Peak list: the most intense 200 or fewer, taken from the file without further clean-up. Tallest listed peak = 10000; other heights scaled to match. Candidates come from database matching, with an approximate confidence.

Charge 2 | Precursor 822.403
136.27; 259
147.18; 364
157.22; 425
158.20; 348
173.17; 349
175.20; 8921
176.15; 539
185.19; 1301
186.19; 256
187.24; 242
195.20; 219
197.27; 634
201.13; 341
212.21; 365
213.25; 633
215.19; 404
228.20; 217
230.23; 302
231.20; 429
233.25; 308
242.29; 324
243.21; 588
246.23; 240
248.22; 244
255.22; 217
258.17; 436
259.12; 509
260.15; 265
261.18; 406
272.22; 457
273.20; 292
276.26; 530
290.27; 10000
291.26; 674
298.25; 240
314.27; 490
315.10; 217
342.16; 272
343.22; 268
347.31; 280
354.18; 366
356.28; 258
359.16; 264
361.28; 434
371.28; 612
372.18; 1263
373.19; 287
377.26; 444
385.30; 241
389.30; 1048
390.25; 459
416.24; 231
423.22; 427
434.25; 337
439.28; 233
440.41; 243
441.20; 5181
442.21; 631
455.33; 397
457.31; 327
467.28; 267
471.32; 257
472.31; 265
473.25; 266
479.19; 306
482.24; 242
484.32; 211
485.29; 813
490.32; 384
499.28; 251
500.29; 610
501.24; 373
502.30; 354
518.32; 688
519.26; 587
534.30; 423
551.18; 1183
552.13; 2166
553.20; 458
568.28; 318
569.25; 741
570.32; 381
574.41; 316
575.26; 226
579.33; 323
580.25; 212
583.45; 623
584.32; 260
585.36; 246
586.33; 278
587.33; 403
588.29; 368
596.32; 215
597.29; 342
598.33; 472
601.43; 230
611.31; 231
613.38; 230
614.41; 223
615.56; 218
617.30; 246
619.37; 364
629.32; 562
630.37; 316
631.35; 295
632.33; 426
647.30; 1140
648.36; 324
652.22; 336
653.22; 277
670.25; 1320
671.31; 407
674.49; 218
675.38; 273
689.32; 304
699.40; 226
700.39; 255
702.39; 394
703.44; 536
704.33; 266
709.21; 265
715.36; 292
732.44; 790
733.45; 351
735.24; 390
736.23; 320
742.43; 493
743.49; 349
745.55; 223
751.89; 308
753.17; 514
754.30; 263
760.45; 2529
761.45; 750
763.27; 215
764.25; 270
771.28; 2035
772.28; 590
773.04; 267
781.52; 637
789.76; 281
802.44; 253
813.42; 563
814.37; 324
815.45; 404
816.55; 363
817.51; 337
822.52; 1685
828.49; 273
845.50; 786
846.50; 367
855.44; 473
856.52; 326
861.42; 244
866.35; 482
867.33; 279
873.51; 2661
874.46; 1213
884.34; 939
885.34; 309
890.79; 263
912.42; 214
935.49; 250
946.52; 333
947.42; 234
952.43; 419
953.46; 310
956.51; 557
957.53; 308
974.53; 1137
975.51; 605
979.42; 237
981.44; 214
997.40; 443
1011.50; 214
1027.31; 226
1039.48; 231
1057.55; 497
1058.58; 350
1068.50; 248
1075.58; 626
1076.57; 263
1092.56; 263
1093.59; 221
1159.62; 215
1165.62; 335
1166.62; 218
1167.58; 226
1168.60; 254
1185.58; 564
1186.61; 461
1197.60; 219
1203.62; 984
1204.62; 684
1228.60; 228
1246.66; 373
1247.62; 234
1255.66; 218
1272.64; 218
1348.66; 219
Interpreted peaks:
  175.20 y1
  290.27 y2
  441.20 y3
  569.25 y4
  670.25 y5
  771.28 y6
  884.34 y7
  276.26 b2
  389.30 b3
  518.32 b4
  647.30 b5
  760.45 b6
  873.51 b7
  974.53 b8
  1075.58 b9
  1203.62 b10
  551.18 y4-H2O
  552.13 y4-NH3
  866.35 y7-H2O
  979.42 y8-H2O
  258.17 b2-H2O
  259.12 b2-NH3
  371.28 b3-H2O
  372.18 b3-NH3
  500.29 b4-H2O
  629.32 b5-H2O
  742.43 b6-H2O
  956.51 b8-H2O
  248.22 a2
  361.28 a3
  373.19 b3-NH3 iso1
  442.21 y3 iso1
  553.20 y4-NH3 iso1
  648.36 b5 iso1
  671.31 y5 iso1
  761.45 b6 iso1
  772.28 y6 iso1
  874.46 b7 iso1
  885.34 y7 iso1
  975.51 b8 iso1
  1076.57 b9 iso1
  1204.62 b10 iso1
Sequences that fit:
1. KFLEELLTTQC[Trioxidation]DR (0.90)
PTMs: trioxidation on C11
Chemical formula: C69H114N18O26S
Monoisotopic mass: 1642.7872 Da
Share of listed intensity explained: 51%
Backbone bonds with an ion: 11 of 12
Protein: Myosin regulatory light chain 11 (MYL11, Q96A32)
Position in protein: 118-130
Precursor neutral mass: 1642.791 Da
Order not fixed by the main ion series: K1-F2

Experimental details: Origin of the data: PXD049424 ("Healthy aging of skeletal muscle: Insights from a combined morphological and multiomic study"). This sample is of Homo sapiens origin. Sample conditions: material: skeletal muscle biopsy; clinical group: healthy (no neuromuscular disorder); extract: whole tissue protein lysate, tryptic digest. Digestion of the proteins employed trypsin. The fragmentation method was HCD, and the measurements were made on Orbitrap Fusion Lumos. Fragment m/z values are accurate only to about 0.5.